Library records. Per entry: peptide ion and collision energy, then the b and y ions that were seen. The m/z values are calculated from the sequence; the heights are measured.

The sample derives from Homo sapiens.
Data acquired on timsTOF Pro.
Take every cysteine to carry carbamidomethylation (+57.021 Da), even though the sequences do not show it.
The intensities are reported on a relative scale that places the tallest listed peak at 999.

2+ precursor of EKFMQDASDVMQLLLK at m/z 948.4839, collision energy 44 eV
258.145 421 b2
260.197 513 y2
373.281 776 y3
405.213 526 b3
486.365 513 y4
536.254 683 b4
614.424 315 y5
664.312 342 b5
745.464 999 y6
779.339 579 b6
844.532 276 y7
850.376 342 b7
937.408 302 b8
959.559 776 y8
1151.504 486 b10
1232.656 302 y11
1282.544 552 b11
1360.714 408 y12

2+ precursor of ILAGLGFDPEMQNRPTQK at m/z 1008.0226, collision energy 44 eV
227.175 999 b2
355.234 394 b4
376.219 222 y3
468.318 353 b5
473.272 656 y4
525.340 232 b6
672.408 252 b7
743.416 131 y6
787.435 474 b8
871.474 202 y7
1144.571 101 b11
1228.610 827 y10
1272.629 222 b12
1343.637 262 y11
1547.727 121 y13

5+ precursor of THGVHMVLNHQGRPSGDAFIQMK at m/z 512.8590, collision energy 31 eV
239.114 756 b2
266.635 808 b5++
278.153 582 y2
296.135 504 b3
332.155 356 b6++
381.689 530 b7++
395.204 921 b4
406.212 400 y3
426.718 495 y7++
438.231 912 b8++
455.229 400 y8++
495.253 243 b9++
519.296 87 y4
532.263 539 b5
547.271 999 y10++
627.812 400 b11++
653.832 304 y12++
663.303 495 b6
666.364 235 y5
737.401 608 y6
762.372 799 b7
786.391 460 y14++
843.412 573 y15++
852.428 226 y7
875.456 87 b8
912.440 417 b17++
947.958 530 b18++
989.499 295 b9
1093.535 243 y10
1161.583 182 y21++

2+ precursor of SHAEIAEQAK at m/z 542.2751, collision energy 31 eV
218.150 184 y2
225.098 158 b2
296.135 762 b3
346.208 657 y3
425.178 289 b4
475.251 776 y4
538.262 999 b5
609.299 408 b6
659.372 815 y6
738.342 500 b7
788.415 342 y7
859.452 315 y8

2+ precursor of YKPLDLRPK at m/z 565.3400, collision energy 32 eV
292.166 202 b2
389.218 69 b3
400.267 170 y3
513.351 183 y4
617.329 274 b5
628.378 206 y5
730.413 91 b6
741.462 268 y6
838.515 999 y7
886.515 199 b7

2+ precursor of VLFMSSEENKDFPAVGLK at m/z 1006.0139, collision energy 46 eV
317.218 999 y3
416.287 123 y4
584.377 851 y6
731.445 493 y7
794.375 530 b7
846.472 851 y8
974.567 284 y9
1280.583 469 b11
1520.759 284 y14